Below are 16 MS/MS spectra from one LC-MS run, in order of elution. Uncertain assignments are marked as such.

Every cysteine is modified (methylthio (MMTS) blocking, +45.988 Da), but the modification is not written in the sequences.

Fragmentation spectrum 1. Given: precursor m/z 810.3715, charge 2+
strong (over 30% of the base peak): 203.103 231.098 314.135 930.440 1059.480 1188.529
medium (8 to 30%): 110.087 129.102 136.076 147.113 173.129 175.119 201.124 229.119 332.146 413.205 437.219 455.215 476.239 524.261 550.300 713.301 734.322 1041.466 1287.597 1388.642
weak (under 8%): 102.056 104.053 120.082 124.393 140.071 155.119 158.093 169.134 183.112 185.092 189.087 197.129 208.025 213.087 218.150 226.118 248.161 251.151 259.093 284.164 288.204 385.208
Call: TETVEEPVEEEEAK isolated at M+1
Confidence: 0.99
Runners-up: none found
PTMs: none
Elemental formula: C67H107N15O31
Order not shown by the fragments: T1-E2, P7-V8
Peak assignments: 147.113 (y1) | 218.150 (y2) | 476.239 (y4) | 734.322 (y6) | 930.440 (y8) | 1059.480 (y9) | 1188.529 (y10) | 1287.597 (y11) | 1388.642 (y12) | 231.098 (b2) | 332.146 (b3) | 129.102 (y1-H2O) | 201.124 (y2-NH3) | 1041.466 (y9-H2O) | 213.087 (b2-H2O) | 314.135 (b3-H2O) | 413.205 (b4-H2O) | 203.103 (a2) | 169.134 (int(PV-CO)) | 197.129 (int(PV)) | 229.119 (int(VE)) | 259.093 (int(EE)) | 455.215 (int(VEEP)) | 713.301 (int(PVEEEE)) | 102.056 (immonium E)

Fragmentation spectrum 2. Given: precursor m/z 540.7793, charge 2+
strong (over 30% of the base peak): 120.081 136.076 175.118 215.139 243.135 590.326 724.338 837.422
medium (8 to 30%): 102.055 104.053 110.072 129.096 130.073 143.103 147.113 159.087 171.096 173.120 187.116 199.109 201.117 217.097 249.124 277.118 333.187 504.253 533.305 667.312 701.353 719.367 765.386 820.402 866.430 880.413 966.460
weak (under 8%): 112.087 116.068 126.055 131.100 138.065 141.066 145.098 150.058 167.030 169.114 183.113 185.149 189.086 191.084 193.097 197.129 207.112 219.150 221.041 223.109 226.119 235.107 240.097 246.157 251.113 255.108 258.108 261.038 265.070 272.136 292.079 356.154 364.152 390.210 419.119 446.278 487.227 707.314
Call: LEIGYNTNR isolated at M+1
Confidence: 0.99
Runners-up: none found
PTMs: none
Elemental formula: C46H74N14O16
Order not shown by the fragments: T7-N8
Peak assignments: 175.118 (y1) | 390.210 (y3) | 504.253 (y4) | 667.312 (y5) | 724.338 (y6) | 837.422 (y7) | 966.460 (y8) | 243.135 (b2) | 272.136 (y2-NH3) | 487.227 (y4-NH3) | 707.314 (y6-NH3) | 820.402 (y7-NH3) | 215.139 (a2) | 102.055 (immonium E) | 112.087 (immonium R-NH3) | 136.076 (immonium Y)

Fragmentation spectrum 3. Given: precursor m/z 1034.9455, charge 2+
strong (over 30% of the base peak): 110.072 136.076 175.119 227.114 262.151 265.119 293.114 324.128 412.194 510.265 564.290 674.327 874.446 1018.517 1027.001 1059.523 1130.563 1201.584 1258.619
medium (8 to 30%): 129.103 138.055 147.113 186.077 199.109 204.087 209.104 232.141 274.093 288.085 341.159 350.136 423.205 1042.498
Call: YEGSGDDSGAAGQSLYVANHA
Confidence: 0.99
Runners-up: none found
PTMs: none
Elemental formula: C86H125N25O35
Order not shown by the fragments: Y1-E2, S4-S8, G9-A10, G12-Q13, S14-L15, Y16-V17, H20-A21
Peak assignments: 227.114 (y2) | 341.159 (y3) | 412.194 (y4) | 674.327 (y6) | 874.446 (y8) | 1059.523 (y10) | 1130.563 (y11) | 1258.619 (y13) | 293.114 (b2) | 350.136 (b3) | 209.104 (y2-H2O) | 324.128 (y3-NH3) | 1042.498 (y10-NH3) | 265.119 (a2) | 288.085 (int(GDD)) | 110.072 (immonium H) | 136.076 (immonium Y)

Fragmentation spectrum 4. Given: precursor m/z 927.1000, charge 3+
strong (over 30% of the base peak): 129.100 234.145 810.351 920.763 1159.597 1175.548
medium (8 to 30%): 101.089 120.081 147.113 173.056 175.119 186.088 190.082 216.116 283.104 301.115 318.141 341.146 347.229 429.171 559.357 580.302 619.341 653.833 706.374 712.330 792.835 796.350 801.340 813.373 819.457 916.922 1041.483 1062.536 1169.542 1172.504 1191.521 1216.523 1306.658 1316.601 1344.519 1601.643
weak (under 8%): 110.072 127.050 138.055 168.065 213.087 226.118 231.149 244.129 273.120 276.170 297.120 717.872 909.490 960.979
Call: N(deam)GQQGQEDKENDKFPDQLSSNAISK isolated at M+1
Confidence: 0.90
Runners-up: none found
PTMs: deamidation on N1
Elemental formula: C114H180N34O47
Order not shown by the fragments: N1-G2, G5-D8, K9-D12, D16-Q17, S20-A22
Peak assignments: 147.113 (y1) | 234.145 (y2) | 347.229 (y3) | 619.341 (y6) | 706.374 (y7) | 819.457 (y8) | 1062.536 (y10) | 1159.597 (y11) | 580.302 (y11++) | 1306.658 (y12) | 653.833 (y12++) | 717.872 (y13++) | 960.979 (y17++) | 1175.548 (y21++) | 173.056 (b2) | 301.115 (b3) | 429.171 (b4) | 1344.519 (b12) | 810.351 (b14++) | 1216.523 (b22++) | 1316.601 (b24++) | 283.104 (b3-H2O) | 801.340 (b14-H2O++) | 1172.504 (b21-NH3++) | 273.120 (a3) | 920.763 (p-H2O+++) | 186.088 (int(GQ)) | 213.087 (int(PD)) | 244.129 (int(DK)) | 276.170 (int(KF)) | 341.146 (int(PDQ)) | 120.081 (immonium F)

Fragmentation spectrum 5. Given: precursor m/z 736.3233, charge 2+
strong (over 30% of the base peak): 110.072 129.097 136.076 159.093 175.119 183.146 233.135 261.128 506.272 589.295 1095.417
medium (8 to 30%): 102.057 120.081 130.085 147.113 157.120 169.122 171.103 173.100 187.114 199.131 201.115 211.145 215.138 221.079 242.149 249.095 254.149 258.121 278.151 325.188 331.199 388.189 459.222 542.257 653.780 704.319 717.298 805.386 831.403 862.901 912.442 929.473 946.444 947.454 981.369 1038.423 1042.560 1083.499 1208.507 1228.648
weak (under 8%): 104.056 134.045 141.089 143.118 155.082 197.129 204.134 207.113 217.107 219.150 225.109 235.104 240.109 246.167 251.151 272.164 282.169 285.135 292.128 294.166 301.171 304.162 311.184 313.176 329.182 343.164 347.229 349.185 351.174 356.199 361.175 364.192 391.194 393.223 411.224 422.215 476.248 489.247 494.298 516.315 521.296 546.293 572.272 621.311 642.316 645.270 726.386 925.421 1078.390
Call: YPLNCQDPTSER isolated at M+3
Confidence: 0.90
Runners-up: none found
PTMs: only the fixed ones
Elemental formula: C60H93N17O22S2
Order not shown by the fragments: Y1-P2, C5-Q6, P8-T9
Peak assignments: 175.119 (y1) | 304.162 (y2) | 391.194 (y3) | 589.295 (y5) | 704.319 (y6) | 981.369 (y8) | 1095.417 (y9) | 1208.507 (y10) | 261.128 (b2) | 572.272 (y5-NH3) | 1078.390 (y9-NH3) | 356.199 (b3-H2O) | 325.188 (int(PLN)) | 102.057 (immonium E) | 136.076 (immonium Y)

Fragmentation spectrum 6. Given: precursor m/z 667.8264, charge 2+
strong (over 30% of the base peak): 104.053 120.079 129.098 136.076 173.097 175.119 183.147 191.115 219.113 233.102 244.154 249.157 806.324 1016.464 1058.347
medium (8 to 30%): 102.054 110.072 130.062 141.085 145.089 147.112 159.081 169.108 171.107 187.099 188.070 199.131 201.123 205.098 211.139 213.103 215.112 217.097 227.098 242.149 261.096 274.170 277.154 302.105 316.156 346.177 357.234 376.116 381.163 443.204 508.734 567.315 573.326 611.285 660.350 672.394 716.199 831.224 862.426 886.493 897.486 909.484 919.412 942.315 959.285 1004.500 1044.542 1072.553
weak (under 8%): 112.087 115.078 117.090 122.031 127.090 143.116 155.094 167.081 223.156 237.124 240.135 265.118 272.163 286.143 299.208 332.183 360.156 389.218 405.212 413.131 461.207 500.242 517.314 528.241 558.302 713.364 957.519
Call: MEDADVVSELPK isolated at M+2
Confidence: 0.80
Runners-up: none found
Peak assignments: 147.112 (y1) | 573.326 (y5) | 672.394 (y6) | 886.493 (y8) | 957.519 (y9) | 1072.553 (y10) | 376.116 (b3) | 102.054 (immonium E) | 104.053 (immonium M)

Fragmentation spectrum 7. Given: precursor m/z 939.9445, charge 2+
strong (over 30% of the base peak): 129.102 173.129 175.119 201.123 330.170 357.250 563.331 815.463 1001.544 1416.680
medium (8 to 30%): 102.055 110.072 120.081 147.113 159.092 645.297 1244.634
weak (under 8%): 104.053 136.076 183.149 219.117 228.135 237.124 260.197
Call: SIEMGDGWWGSGEKPLK isolated at M+2
Confidence: 0.90
Runners-up: none found
PTMs: none
Elemental formula: C84H125N21O26S
Order not shown by the fragments: S1-I2, G5-D6, G7-W8, G10-K14
Peak assignments: 147.113 (y1) | 260.197 (y2) | 357.250 (y3) | 815.463 (y8) | 1001.544 (y9) | 1244.634 (y11) | 1416.680 (y13) | 201.123 (b2) | 330.170 (b3) | 129.102 (y1-H2O) | 173.129 (a2) | 102.055 (immonium E) | 104.053 (immonium M) | 159.092 (immonium W)

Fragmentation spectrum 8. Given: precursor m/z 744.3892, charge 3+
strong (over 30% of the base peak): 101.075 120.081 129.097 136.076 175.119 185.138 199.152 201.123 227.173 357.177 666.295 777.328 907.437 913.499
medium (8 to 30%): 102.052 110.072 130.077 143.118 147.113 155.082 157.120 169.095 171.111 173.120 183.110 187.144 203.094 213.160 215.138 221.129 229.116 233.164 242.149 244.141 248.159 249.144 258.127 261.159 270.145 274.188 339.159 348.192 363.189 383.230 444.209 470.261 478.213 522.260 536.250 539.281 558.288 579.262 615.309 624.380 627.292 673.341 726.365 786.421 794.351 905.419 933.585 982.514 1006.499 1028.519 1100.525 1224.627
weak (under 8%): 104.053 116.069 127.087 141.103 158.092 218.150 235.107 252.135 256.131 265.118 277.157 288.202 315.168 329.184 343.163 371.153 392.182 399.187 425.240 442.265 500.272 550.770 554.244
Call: DLQIKPGETLEVIQSTDDTK isolated at M+1
Confidence: 0.99
Runners-up: none found
PTMs: none
Elemental formula: C95H160N24O37
Order not shown by the fragments: D1-L2, K5-T9, L10-E11
Peak assignments: 147.113 (y1) | 248.159 (y2) | 363.189 (y3) | 478.213 (y4) | 579.262 (y5) | 666.295 (y6) | 794.351 (y7) | 907.437 (y8) | 1006.499 (y9) | 229.116 (b2) | 357.177 (b3) | 470.261 (b4) | 982.514 (b9) | 1224.627 (b11) | 116.069 (y2-NH3++) | 777.328 (y7-NH3) | 201.123 (a2) | 329.184 (a3) | 442.265 (a4)

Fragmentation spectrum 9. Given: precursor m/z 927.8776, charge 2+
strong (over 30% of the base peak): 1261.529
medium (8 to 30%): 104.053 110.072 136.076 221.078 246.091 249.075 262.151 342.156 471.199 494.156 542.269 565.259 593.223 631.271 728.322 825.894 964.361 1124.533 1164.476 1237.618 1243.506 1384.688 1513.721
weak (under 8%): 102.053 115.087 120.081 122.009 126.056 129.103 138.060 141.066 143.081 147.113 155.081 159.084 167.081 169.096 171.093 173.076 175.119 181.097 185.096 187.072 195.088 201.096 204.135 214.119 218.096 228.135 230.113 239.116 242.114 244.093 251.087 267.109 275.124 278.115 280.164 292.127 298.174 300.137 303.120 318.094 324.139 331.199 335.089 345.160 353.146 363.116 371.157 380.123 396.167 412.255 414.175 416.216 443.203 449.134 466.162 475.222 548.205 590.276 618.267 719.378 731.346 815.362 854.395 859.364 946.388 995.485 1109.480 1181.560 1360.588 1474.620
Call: CVMNVPSLCGTDHTER isolated at M+1
Confidence: 0.99
Runners-up: none found
PTMs: only the fixed ones
Elemental formula: C72H120N22O25S5
Order not shown by the fragments: C1-V2, S7-L8, G10-D12, H13-E15
Peak assignments: 175.119 (y1) | 542.269 (y4) | 815.362 (y7) | 964.361 (y8) | 1164.476 (y10) | 1261.529 (y11) | 631.271 (y11++) | 1360.588 (y12) | 1474.620 (y13) | 249.075 (b2) | 494.156 (b4) | 593.223 (b5) | 1243.506 (y11-H2O) | 122.009 (a1) | 221.078 (a2) | 466.162 (a4) | 214.119 (int(NV)) | 218.096 (int(MN-CO)) | 239.116 (int(HT)) | 246.091 (int(MN)) | 280.164 (int(PSL-H2O)) | 298.174 (int(PSL)) | 345.160 (int(VMN)) | 104.053 (immonium M) | 110.072 (immonium H)

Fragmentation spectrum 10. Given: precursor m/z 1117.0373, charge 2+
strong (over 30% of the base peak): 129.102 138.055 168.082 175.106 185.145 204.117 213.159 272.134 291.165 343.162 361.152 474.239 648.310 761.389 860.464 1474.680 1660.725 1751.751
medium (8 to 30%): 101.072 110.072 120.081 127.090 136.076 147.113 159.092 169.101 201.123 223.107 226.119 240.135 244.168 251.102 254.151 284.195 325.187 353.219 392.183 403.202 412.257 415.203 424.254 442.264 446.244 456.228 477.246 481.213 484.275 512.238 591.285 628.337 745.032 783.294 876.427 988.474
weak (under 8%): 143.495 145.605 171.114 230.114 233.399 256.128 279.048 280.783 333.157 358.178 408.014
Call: AMSALVN(deam)ANDDNGVVLGNWSGK
Confidence: 0.60
Runners-up: AMSALVNANDDNGVVLGNWSGK isolated at M+1, probability 0.25; AMSALVNANDDN(deam)GVVLGNWSGK, probability 0.05
The 1 Da shift has two readings: isotope or deamidation.
Peak assignments under the best match: 147.113 (y1) | 291.165 (y3) | 477.246 (y4) | 591.285 (y5) | 648.310 (y6) | 761.389 (y7) | 860.464 (y8) | 1474.680 (y14) | 1660.725 (y16) | 361.152 (b4) | 474.239 (b5) | 129.102 (y1-H2O) | 456.228 (b5-H2O) | 333.157 (a4) | 446.244 (a5) | 284.195 (int(ALV)) | 403.202 (int(MSAL)) | 159.092 (immonium W)

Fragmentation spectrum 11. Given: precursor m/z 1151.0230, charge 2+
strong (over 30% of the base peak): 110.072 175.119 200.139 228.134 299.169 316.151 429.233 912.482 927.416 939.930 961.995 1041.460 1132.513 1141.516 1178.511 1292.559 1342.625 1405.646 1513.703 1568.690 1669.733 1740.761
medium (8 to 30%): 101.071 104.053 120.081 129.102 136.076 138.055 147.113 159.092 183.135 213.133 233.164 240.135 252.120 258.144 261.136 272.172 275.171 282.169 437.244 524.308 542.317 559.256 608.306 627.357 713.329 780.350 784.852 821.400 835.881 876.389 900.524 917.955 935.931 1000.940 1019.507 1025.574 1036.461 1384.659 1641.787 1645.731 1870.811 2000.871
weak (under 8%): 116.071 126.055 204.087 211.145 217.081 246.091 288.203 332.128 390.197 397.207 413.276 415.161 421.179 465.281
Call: NLAMEATYINHNFSQQCLR isolated at M+2
Confidence: 0.99
Runners-up: none found
PTMs: only the fixed ones
Elemental formula: C97H151N29O30S3
Order not shown by the fragments: N1-L2, M4-E5, S14-C17
Peak assignments: 175.119 (y1) | 288.203 (y2) | 780.350 (y6) | 927.416 (y7) | 1041.460 (y8) | 1178.511 (y9) | 1292.559 (y10) | 1405.646 (y11) | 1568.690 (y12) | 784.852 (y12++) | 1669.733 (y13) | 2000.871 (y16) | 1000.940 (y16++) | 1036.461 (y17++) | 228.134 (b2) | 299.169 (b3) | 559.256 (b5) | 713.329 (b7-H2O) | 876.389 (b8-H2O) | 200.139 (a2) | 1141.516 (p-NH3++) | 332.128 (int(AME)) | 101.071 (immonium Q) | 104.053 (immonium M) | 110.072 (immonium H) | 120.081 (immonium F) | 136.076 (immonium Y)

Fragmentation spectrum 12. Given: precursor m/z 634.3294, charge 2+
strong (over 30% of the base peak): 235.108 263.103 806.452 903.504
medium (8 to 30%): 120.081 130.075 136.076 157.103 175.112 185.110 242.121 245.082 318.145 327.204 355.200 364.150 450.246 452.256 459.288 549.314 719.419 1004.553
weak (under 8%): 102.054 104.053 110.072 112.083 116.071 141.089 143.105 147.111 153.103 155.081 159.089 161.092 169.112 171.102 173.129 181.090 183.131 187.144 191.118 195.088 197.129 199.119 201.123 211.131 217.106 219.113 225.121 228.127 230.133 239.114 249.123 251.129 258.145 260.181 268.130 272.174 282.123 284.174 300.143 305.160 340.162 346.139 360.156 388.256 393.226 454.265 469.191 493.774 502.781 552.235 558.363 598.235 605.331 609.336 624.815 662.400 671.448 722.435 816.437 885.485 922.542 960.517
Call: DFTPSGIVGAFR isolated at M+1
Confidence: 0.99
Runners-up: none found
PTMs: none
Elemental formula: C58H87N15O17
Order not shown by the fragments: D1-F2, A10-R12
Peak assignments: 393.226 (y3) | 450.246 (y4) | 549.314 (y5) | 662.400 (y6) | 719.419 (y7) | 806.452 (y8) | 903.504 (y9) | 452.256 (y9++) | 1004.553 (y10) | 502.781 (y10++) | 263.103 (b2) | 364.150 (b3) | 305.160 (y2-NH3) | 493.774 (y10-H2O++) | 346.139 (b3-H2O) | 235.108 (a2) | 191.118 (int(AF-CO)) | 219.113 (int(AF)) | 249.123 (int(FT)) | 258.145 (int(SGI)) | 327.204 (int(GIVG)) | 355.200 (int(PSGI)) | 454.265 (int(PSGIV)) | 120.081 (immonium F)

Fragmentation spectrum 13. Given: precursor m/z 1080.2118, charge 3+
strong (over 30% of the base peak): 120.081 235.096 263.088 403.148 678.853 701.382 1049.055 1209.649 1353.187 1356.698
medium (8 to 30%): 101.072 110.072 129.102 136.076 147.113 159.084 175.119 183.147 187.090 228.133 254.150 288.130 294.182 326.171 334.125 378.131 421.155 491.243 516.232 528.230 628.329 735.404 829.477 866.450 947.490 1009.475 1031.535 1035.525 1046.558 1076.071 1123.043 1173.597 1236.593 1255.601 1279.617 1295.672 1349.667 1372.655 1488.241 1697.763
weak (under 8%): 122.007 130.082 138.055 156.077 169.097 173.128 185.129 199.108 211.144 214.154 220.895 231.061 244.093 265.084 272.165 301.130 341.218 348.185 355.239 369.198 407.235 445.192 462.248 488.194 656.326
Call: CIASLN(deam)GDPAVHGFIVQLPLDSDKPINTEK
Confidence: 0.90
Runners-up: none found
PTMs: deamidation on N6
Elemental formula: C142H228N36O46S2
Order not shown by the fragments: C1-I2, G7-D8, P9-V11, H12-Q17, P19-D21, S22-D23, P25-I26, N27-E29
Peak assignments: 147.113 (y1) | 491.243 (y4) | 701.382 (y6) | 829.477 (y7) | 1031.535 (y9) | 1356.698 (y12) | 678.853 (y12++) | 735.404 (y13++) | 1076.071 (y19++) | 1209.649 (y22++) | 1295.672 (y24++) | 1353.187 (y25++) | 263.088 (b2) | 334.125 (b3) | 421.155 (b4) | 129.102 (y1-H2O) | 403.148 (b4-H2O) | 516.232 (b5-H2O) | 122.007 (a1) | 235.096 (a2) | 169.097 (int(PA)) | 183.147 (int(LP-CO)) | 185.129 (int(IA)) | 211.144 (int(LP)) | 228.133 (int(VQ)) | 326.171 (int(PLD)) | 341.218 (int(IVQ)) | 462.248 (int(PAVHG)) | 528.230 (int(PLDSD)) | 656.326 (int(PLDSDK)) | 101.072 (immonium Q) | 110.072 (immonium H) | 120.081 (immonium F)

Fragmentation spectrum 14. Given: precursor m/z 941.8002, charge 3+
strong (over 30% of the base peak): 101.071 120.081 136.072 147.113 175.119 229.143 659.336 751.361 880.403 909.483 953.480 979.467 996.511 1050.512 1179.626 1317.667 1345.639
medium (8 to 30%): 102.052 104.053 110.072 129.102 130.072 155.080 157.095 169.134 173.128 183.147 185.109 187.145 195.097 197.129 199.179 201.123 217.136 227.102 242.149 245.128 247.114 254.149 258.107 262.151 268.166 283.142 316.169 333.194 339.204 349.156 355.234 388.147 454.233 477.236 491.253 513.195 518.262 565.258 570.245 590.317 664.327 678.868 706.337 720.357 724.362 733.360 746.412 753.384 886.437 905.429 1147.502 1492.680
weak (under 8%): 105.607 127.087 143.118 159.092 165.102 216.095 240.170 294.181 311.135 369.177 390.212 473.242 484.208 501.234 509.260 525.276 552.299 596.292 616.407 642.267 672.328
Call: TSGELFAQAPVEQFPGIAVESVTDSSR isolated at M+1
Confidence: 0.90
Runners-up: none found
PTMs: none
Elemental formula: C123H192N32O44
Order not shown by the fragments: T1-A7, Q8-A9, P10-F14, P15-I17, T23-S25
Peak assignments: 175.119 (y1) | 262.151 (y2) | 565.258 (y5) | 664.327 (y6) | 751.361 (y7) | 880.403 (y8) | 979.467 (y9) | 1050.512 (y10) | 1317.667 (y13) | 659.336 (y13++) | 706.337 (b7) | 905.429 (b9) | 245.128 (y2-NH3) | 724.362 (y14-NH3++) | 242.149 (int(GIA)) | 268.166 (int(APV)) | 339.204 (int(PGIA)) | 454.233 (int(PVEQ)) | 101.071 (immonium Q) | 120.081 (immonium F)

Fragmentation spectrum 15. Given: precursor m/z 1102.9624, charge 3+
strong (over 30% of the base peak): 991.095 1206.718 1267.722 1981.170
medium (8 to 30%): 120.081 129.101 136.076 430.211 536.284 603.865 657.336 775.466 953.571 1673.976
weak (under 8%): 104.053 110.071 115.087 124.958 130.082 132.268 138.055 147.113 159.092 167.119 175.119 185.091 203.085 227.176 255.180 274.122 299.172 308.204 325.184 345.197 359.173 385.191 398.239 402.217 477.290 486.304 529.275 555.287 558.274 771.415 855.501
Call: GVMAAVGALPAGAGSLPPLPTLGVPGVPELKPLTR isolated at M+3
Confidence: 0.90
Runners-up: none found
PTMs: none
Elemental formula: C151H255N39O41S
Order not shown by the fragments: G1-A4, G7-A8, P10-L16, P17-L19, P20-V24, P25-V27, P28-K31, P32-T34
Peak assignments: 175.119 (y1) | 486.304 (y4) | 953.571 (y8) | 477.290 (y8++) | 1206.718 (y11) | 603.865 (y11++) | 1673.976 (y16) | 1981.170 (y19) | 991.095 (y19++) | 1267.722 (y26++) | 359.173 (b4) | 430.211 (b5) | 529.275 (b6) | 657.336 (b8) | 129.101 (a2) | 402.217 (a5) | 203.085 (int(MA)) | 274.122 (int(MAA)) | 299.172 (int(AAVG)) | 104.053 (immonium M)

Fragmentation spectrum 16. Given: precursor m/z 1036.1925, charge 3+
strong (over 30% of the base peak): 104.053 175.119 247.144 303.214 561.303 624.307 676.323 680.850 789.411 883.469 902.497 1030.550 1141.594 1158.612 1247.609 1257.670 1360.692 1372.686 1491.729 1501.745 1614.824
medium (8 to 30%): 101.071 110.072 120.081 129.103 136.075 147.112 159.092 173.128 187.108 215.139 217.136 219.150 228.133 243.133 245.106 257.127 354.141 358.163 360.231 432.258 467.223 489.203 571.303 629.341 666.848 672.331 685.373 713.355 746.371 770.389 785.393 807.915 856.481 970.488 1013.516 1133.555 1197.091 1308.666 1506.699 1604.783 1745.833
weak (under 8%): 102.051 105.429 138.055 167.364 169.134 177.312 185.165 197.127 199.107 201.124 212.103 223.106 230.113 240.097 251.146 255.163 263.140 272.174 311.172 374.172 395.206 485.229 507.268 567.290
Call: VFLESHGISYNIMIEDVQQLLDEEKR isolated at M+1
Confidence: 0.99
Runners-up: none found
PTMs: none
Elemental formula: C137H217N35O45S
Order not shown by the fragments: V1-F2, E4-H6
Peak assignments: 175.119 (y1) | 303.214 (y2) | 432.258 (y3) | 561.303 (y4) | 676.323 (y5) | 789.411 (y6) | 395.206 (y6++) | 902.497 (y7) | 1030.550 (y8) | 1158.612 (y9) | 1257.670 (y10) | 629.341 (y10++) | 1372.686 (y11) | 1501.745 (y12) | 1614.824 (y13) | 807.915 (y13++) | 1197.091 (y20++) | 247.144 (b2) | 360.231 (b3) | 713.355 (b6) | 770.389 (b7) | 883.469 (b8) | 970.488 (b9) | 1133.555 (b10) | 567.290 (b10++) | 1247.609 (b11) | 624.307 (b11++) | 1360.692 (b12) | 680.850 (b12++) | 1491.729 (b13) | 746.371 (b13++) | 1604.783 (b14) | 1013.516 (y8-NH3) | 507.268 (y8-NH3++) | 1141.594 (y9-NH3) | 571.303 (y9-NH3++) | 672.331 (b12-NH3++) | 219.150 (a2) | 173.128 (int(IS-CO)) | 201.124 (int(IS)) | 215.139 (int(LE-CO)) | 228.133 (int(NI)) | 243.133 (int(LE)) | 354.141 (int(ESH)) | 358.163 (int(IED)) | 374.172 (int(MIE)) | 467.223 (int(LESH)) | 489.203 (int(MIED)) | 101.071 (immonium Q) | 104.053 (immonium M) | 110.072 (immonium H) | 120.081 (immonium F) | 136.075 (immonium Y)

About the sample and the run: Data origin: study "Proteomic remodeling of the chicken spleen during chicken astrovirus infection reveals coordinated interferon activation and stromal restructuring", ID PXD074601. The biological material was derived from Gallus gallus. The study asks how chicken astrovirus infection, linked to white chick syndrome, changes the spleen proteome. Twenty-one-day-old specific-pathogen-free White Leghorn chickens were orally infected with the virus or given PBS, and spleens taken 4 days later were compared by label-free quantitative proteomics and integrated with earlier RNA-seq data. The sample: strain: specific-pathogen-free White Leghorn; material: spleen; time: 4 days post-infection. Digestion enzyme: trypsin. Instrument used: Q Exactive.